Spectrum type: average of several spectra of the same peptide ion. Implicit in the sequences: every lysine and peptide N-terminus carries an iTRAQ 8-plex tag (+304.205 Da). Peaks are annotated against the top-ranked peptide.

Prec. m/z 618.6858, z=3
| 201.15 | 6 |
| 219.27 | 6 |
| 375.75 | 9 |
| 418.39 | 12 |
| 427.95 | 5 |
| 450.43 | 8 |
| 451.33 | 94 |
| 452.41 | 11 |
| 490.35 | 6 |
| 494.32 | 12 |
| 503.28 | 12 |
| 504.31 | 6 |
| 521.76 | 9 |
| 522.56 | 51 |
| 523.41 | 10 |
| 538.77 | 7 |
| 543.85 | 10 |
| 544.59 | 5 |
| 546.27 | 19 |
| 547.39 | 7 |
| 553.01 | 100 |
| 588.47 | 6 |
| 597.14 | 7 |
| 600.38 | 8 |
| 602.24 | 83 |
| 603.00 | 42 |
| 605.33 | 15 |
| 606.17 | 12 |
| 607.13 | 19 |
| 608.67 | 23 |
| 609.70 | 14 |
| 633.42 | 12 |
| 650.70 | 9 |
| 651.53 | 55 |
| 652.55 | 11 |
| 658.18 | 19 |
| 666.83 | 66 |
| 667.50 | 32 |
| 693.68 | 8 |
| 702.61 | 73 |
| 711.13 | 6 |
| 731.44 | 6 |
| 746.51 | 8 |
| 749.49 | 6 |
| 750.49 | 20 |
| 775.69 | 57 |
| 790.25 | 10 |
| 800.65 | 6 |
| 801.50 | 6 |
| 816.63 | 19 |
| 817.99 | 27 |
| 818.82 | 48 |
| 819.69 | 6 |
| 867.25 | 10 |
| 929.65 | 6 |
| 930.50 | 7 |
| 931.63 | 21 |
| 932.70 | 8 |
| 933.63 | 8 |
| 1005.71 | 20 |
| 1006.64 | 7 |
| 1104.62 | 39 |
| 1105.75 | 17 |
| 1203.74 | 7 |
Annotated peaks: 553.01 is b8++, 451.33 is y1+, 602.24 is b9++, 702.61 is b11++, 666.83 is b10++, 775.69 is b5+, 651.53 is y3+, 522.56 is y2+, 1104.62 is b8+, 1005.71 is b7+, 750.49 is y4+, 658.18 is b10-H2O++, 546.27 is b2+, 1105.75 is b8+ isotope, 418.39 is b1+, 503.28 is b7++, 494.32 is b7-H2O++, 633.42 is a3+ or y3-H2O+, 652.55 is y3+ isotope, 452.41 is y1+ isotope, 523.41 is y2+ isotope, 543.85 is b8-H2O++, 375.75 is y4++, 693.68 is b11-H2O++, 1006.64 is b7+ isotope, 1203.74 is b9+, 547.39 is b2+ isotope, 588.47 is y9-H2O++
Candidate: IQN[Deamidated]GGTEVVEAK
Match probability: 90%
Other possibilities: IQ[Deamidated]NGGTEVVEAK (prob. 10%)
Positional isomers that this scan does not fully resolve.
PTMs: deamidation on N3; Formula: C66[13C]14H136N20[15N]2O27; Calculated monoisotopic mass: 1853.0356 Da; Intensity explained: 65%; Bonds covered: 8 of 11

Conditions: Sampled organism(s): Arabidopsis thaliana. Ions fragmented via CID. Expect fragment mass errors of up to 0.5 m/z.